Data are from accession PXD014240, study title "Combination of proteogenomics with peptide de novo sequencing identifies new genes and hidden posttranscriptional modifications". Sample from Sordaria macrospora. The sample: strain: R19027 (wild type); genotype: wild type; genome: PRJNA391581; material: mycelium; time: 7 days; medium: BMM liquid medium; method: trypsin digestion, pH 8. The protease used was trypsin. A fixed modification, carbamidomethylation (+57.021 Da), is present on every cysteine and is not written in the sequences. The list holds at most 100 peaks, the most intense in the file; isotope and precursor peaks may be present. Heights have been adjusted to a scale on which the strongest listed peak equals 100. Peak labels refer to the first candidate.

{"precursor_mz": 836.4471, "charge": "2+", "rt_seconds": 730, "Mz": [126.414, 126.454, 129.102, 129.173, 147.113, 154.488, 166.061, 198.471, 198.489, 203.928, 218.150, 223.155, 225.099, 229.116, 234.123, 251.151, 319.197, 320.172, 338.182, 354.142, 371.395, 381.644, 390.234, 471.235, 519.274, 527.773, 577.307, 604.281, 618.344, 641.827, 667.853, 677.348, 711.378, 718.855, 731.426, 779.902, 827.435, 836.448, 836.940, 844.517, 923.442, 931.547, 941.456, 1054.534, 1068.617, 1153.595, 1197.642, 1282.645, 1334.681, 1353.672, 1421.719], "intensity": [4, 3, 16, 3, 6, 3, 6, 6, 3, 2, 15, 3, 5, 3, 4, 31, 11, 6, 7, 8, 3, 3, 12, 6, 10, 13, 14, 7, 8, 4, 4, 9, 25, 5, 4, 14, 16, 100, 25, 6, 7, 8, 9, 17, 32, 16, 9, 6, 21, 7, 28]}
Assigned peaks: 129.102 -> y1-H2O, 147.113 -> y1, 218.150 -> y2, 223.155 -> a2, 225.099 -> HS internal, 229.116 -> VE internal, 251.151 -> b2, 319.197 -> y3, 320.172 -> b3-H2O, 338.182 -> b3, 354.142 -> SHE internal, 390.234 -> y4, 471.235 -> b8^2, 519.274 -> y5, 527.773 -> b9^2, 577.307 -> b10^2, 604.281 -> b5, 618.344 -> y6, 641.827 -> b11^2, 667.853 -> y12^2, 677.348 -> b12^2, 711.378 -> y13^2, 718.855 -> b13-H2O^2, 731.426 -> y7, 779.902 -> y14^2, 827.435 -> prec-H2O^2, 844.517 -> y8, 923.442 -> b8-H2O, 931.547 -> y9, 941.456 -> b8, 1054.534 -> b9, 1068.617 -> y10, 1153.595 -> b10, 1197.642 -> y11, 1282.645 -> b11, 1334.681 -> y12, 1353.672 -> b12, 1421.719 -> y13
Best candidate: IHSHEHSLIVEATAK
Est. probability: 0.99
Molecular formula: C73H118N22O23
Error: +3.4 ppm
Share of listed intensity explained: 72%
Bond coverage: 14 of 14
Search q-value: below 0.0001
From protein: Phosphoribosylglycinamide formyltransferase (SMACR_01524, A0A8S8ZE10)
Residues: 205-219
Residues whose order the peaks leave open: none